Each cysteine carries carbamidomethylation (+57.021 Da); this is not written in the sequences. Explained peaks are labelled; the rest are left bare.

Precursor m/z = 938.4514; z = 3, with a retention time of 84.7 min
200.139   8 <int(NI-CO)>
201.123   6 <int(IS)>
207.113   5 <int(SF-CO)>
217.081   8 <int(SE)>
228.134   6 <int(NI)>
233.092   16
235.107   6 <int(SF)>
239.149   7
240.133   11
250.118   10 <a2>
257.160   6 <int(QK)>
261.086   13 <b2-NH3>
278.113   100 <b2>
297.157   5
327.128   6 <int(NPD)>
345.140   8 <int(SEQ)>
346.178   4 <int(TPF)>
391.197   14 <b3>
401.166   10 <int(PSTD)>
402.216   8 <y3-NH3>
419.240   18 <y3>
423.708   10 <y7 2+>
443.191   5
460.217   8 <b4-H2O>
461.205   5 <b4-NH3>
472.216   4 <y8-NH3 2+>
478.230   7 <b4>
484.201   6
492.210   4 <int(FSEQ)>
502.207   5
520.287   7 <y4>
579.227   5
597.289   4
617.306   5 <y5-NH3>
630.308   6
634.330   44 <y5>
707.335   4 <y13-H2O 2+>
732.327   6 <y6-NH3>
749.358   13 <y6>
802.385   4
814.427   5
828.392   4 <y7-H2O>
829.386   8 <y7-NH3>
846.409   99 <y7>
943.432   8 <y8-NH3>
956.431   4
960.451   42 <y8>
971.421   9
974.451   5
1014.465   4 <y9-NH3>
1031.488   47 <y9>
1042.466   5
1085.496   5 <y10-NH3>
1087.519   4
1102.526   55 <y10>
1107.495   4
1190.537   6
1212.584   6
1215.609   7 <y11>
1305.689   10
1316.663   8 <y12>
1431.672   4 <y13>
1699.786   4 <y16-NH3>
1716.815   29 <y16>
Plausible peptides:
1) YNISFSEQKPSTDTIAANPDNTPFR (0.99)
Modifications: none
Elemental formula: C123H185N33O43
Theoretical neutral mass: 2812.3304 Da
Mass error: +0.7 ppm
Explained intensity: 84%
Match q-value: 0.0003
Precursor neutral mass: 2812.332 Da

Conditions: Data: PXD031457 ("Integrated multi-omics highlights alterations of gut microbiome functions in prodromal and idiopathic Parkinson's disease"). Sample details: organism: human gut metagenome; material: feces. Enzymatic digestion was performed using trypsin. The instrument was Q Exactive HF.